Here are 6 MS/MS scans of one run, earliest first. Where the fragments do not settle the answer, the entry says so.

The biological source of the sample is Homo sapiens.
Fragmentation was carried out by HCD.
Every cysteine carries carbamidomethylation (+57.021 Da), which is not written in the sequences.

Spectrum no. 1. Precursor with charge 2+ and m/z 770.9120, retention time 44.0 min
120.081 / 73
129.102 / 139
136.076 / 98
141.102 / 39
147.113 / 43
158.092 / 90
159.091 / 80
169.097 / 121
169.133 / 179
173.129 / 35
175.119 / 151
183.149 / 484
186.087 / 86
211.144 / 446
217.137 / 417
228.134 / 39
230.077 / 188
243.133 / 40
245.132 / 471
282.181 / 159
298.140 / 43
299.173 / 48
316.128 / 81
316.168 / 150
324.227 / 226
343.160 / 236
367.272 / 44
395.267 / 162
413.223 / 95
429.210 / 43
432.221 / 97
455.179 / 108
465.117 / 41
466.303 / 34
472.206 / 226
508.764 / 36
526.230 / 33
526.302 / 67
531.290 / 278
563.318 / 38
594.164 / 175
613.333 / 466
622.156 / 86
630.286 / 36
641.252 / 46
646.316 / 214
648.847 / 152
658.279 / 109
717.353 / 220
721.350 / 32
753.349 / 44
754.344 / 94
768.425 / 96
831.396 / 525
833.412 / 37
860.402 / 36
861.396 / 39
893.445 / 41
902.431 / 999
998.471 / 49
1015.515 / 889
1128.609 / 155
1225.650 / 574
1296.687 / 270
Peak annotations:
175.119,y1
432.221,y3
531.290,y4
646.316,y5
717.353,y6
831.396,y7
902.431,y8
1015.515,y9
1128.609,y10
1225.650,y11
613.333,y11++
1296.687,y12
648.847,y12++
245.132,b2
316.168,b3
413.223,b4
526.302,b5
158.092,y1-NH3
217.137,a2
141.102,AP-CO internal
169.097,AP internal
183.149,PI-CO internal
186.087,AN internal
211.144,PI internal
228.134,VQ internal
282.181,API internal
299.173,LAN internal
324.227,PIL internal
343.160,DVQ internal
395.267,APIL internal
472.206,DVQE internal
ID: IMAPILANADVQER
Estimated probability: 0.99
Precursor mass error: +1.0 ppm
Bonds covered: 11 of 13
Protein: Proteasomal ubiquitin receptor ADRM1 (ADRM1, Q16186)
Protein's organism: Homo sapiens
Measured neutral mass: 1539.809 Da

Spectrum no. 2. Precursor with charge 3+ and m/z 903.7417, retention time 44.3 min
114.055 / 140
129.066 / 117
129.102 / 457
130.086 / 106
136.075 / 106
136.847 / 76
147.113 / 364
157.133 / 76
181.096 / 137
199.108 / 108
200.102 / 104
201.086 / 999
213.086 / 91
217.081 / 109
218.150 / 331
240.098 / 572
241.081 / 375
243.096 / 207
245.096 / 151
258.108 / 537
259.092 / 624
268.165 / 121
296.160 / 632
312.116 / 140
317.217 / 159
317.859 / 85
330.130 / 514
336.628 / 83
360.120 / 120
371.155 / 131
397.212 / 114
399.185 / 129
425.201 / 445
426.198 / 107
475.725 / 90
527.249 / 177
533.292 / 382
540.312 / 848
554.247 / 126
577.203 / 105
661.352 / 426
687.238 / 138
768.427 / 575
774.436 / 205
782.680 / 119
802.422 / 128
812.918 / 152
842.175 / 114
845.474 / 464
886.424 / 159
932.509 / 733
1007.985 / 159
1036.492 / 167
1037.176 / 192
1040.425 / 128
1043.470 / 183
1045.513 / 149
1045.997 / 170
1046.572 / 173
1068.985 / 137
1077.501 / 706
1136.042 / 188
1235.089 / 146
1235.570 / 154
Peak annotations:
147.113,y1
218.150,y2
317.217,y3
533.292,y5
661.352,y6
774.436,y7
845.474,y8
932.509,y9
129.102,y1-H2O
130.086,y1-NH3
296.160,b3-H2O
425.201,b4-H2O
554.247,b5-H2O
157.133,a2
330.130,AEE internal
ID: LAEEEPMDTDQGNSM(ox)LSAIQSEVAK
Estimated probability: 0.65
Other candidates: LAEEEPM(ox)DTDQGNSMLSAIQSEVAK (0.25)
Protein: Ubiquitin carboxyl-terminal hydrolase isozyme L5 (UCHL5, Q9Y5K5)
Protein's organism: Homo sapiens
Measured neutral mass: 2708.203 Da

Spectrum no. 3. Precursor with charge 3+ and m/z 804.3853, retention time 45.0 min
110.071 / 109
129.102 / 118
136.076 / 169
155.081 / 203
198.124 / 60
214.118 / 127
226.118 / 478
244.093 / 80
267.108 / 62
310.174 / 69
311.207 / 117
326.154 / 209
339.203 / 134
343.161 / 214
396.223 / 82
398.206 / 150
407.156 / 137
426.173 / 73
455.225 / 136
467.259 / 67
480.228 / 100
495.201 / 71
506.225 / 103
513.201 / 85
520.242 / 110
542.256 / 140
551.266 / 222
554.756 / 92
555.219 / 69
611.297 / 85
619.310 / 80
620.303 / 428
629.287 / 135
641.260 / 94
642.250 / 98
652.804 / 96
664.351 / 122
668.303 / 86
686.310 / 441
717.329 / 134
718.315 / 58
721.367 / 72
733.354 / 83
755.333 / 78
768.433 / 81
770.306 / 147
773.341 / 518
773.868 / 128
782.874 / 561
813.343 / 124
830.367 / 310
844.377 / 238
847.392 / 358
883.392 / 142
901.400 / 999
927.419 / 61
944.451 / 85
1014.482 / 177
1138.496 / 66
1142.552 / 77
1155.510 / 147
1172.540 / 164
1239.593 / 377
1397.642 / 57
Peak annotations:
398.206,y3
455.225,y4
542.256,y5
629.287,y6
686.310,y7
773.341,y8
844.377,y9
901.400,y10
1014.482,y11
1142.552,y13
1239.593,y14
620.303,y14++
782.874,y17++
214.118,b2
343.161,b3
506.225,b4
619.310,b5
733.354,b6
847.392,b7
944.451,b8
1172.540,b10
1397.642,b13
668.303,y7-H2O
755.333,y8-H2O
883.392,y10-H2O
611.297,y14-H2O++
773.868,y17-H2O++
830.367,b7-NH3
927.419,b8-NH3
1155.510,b10-NH3
155.081,PG internal
226.118,PGA internal
244.093,NE internal
267.108,HE internal
326.154,PPM internal
339.203,PGAL internal
396.223,PGALG internal
407.156,NEY internal
467.259,PGALGA internal
480.228,PPMPG internal
520.242,NEYL internal
551.266,PPMPGA internal
110.071,imm. H
136.076,imm. Y
ID: VNEYLNNPPMPGALGASGSSGHEL
Estimated probability: 0.99
Precursor mass error: +4.9 ppm
Bonds covered: 18 of 23
Protein: Proteasomal ubiquitin receptor ADRM1 (ADRM1, Q16186)
Protein's organism: Homo sapiens
Measured neutral mass: 2410.134 Da

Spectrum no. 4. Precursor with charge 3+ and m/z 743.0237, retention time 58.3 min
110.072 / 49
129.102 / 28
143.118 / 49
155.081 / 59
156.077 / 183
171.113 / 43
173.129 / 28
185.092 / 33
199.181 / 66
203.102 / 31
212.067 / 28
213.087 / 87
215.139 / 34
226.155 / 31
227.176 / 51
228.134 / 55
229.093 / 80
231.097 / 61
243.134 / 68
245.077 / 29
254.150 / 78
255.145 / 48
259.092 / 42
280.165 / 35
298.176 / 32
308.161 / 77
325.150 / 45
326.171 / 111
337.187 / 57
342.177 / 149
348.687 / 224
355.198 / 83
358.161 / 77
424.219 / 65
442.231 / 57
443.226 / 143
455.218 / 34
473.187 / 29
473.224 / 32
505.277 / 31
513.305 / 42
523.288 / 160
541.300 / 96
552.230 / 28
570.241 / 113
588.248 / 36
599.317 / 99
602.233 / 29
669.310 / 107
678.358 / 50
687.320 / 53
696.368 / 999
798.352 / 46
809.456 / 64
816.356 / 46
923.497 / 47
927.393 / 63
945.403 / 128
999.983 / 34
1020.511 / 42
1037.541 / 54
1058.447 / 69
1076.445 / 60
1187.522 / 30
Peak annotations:
156.077,y1
255.145,y2
342.177,y3
443.226,y4
599.317,y6
696.368,y7
348.687,y7++
809.456,y8
923.497,y9
1037.541,y10
231.097,b2
473.224,b4
588.248,b5
687.320,b6
816.356,b7
945.403,b8
1076.445,b9
678.358,y7-H2O
1020.511,y10-NH3
213.087,b2-H2O
326.171,b3-H2O
455.218,b4-H2O
570.241,b5-H2O
669.310,b6-H2O
798.352,b7-H2O
927.393,b8-H2O
203.102,a2
155.081,PG internal
215.139,TI internal
228.134,LN internal
229.093,NN internal
243.134,IE internal
245.077,ED internal
254.150,PGV internal
259.092,EE internal
355.198,PGVT internal
358.161,IED internal
442.231,PGVTS internal
473.187,EDVE internal
541.300,PGVTSV internal
110.072,imm. H
ID: ETIEDVEEMLNNLPGVTSVH picked at isotope +1
Estimated probability: 0.90
Bonds covered: 16 of 19
Protein: 26S proteasome non-ATPase regulatory subunit 13 (PSMD13, Q9UNM6)
Protein's organism: Homo sapiens
Measured neutral mass: 2226.049 Da (M+1 peak)

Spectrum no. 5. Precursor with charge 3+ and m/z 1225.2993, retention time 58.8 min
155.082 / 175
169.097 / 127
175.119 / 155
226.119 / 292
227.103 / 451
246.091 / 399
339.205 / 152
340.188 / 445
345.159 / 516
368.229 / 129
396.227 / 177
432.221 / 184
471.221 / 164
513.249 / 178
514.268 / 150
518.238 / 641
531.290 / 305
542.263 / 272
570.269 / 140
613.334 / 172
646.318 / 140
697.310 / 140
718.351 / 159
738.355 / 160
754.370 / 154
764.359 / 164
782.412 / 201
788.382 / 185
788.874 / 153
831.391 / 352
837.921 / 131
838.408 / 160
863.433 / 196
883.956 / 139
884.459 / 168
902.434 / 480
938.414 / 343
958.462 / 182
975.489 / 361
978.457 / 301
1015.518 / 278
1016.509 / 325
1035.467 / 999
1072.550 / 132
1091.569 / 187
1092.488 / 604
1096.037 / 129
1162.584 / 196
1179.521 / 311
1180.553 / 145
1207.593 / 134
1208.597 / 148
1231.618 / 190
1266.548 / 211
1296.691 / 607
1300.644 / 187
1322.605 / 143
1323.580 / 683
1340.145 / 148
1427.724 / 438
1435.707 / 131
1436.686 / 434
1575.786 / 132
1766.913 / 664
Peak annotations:
175.119,y1
432.221,y3
531.290,y4
646.318,y5
831.391,y7
902.434,y8
1015.518,y9
613.334,y11++
1296.691,y12
1427.724,y13
1766.913,y16
883.956,y16++
246.091,b2
345.159,b3
513.249,b5
570.269,b6
738.355,b8
1207.593,b13
1322.605,b14
1435.707,b15
514.268,y4-NH3
1575.786,b17-H2O
226.119,PAG internal
340.188,PEI internal
471.221,QQVD internal
542.263,PEIMA internal
884.459,y16++ 13C
1208.597,b13 13C
ID: MNVPAGPAGGQQVDLASVLTPEIMAPILANADVQER picked at isotope +1
Estimated probability: 0.90
Bonds covered: 19 of 35
Protein: Proteasomal ubiquitin receptor ADRM1 (ADRM1, Q16186)
Protein's organism: Homo sapiens
Measured neutral mass: 3672.876 Da (M+1 peak)

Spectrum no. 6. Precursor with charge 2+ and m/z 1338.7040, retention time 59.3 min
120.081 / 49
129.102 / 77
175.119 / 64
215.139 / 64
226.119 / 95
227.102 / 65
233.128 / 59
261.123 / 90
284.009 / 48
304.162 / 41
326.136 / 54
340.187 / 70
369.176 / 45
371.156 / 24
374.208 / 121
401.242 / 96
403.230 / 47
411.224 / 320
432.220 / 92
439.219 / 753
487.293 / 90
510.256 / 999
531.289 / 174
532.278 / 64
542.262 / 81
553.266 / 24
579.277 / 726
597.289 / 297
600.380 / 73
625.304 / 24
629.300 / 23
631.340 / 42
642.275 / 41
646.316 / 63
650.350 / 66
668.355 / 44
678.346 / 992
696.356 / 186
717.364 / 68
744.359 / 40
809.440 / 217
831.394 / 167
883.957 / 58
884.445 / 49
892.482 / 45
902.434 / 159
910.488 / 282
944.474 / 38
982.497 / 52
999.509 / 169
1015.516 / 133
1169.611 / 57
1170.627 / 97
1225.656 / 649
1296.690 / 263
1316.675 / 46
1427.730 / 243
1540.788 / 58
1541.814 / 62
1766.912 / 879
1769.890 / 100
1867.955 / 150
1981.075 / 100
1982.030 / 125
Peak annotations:
175.119,y1
304.162,y2
432.220,y3
531.289,y4
646.316,y5
831.394,y7
902.434,y8
1015.516,y9
1225.656,y11
1296.690,y12
1427.730,y13
1766.912,y16
883.957,y16++
1867.955,y17
326.136,b3
439.219,b4
510.256,b5
597.289,b6
696.356,b7
809.440,b8
910.488,b9
579.277,b6-H2O
678.346,b7-H2O
892.482,b9-H2O
411.224,a4
215.139,LT internal
227.102,PE internal
340.187,PEI internal
401.242,SVLT internal
542.262,PEIMA internal
ID: (pyro)-QVDLASVLTPEIMAPILANADVQER
Estimated probability: 0.99
Precursor mass error: +3.5 ppm
Bonds covered: 18 of 24
Protein: Proteasomal ubiquitin receptor ADRM1 (ADRM1, Q16186)
Protein's organism: Homo sapiens
Measured neutral mass: 2675.393 Da